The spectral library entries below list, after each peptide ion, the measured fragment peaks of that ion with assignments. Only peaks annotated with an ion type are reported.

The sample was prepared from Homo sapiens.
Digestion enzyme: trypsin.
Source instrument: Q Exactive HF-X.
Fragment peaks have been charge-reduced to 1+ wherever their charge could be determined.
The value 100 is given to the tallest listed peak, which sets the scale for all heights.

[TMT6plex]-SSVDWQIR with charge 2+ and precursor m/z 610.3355
158.0923: 8 (y1-NH3); 159.0917: 20 (immonium W); 175.1190: 29 (y1); 230.1703: 100 (tag ion); 317.2021: 7 (b1); 404.2336: 10 (b2); 602.3402: 50 (y4); 618.3296: 54 (b4)
804.4097: 8 (b5); 932.4696: 9 (b6); 1219.6625: 72 (prec)
Probability correct: 99%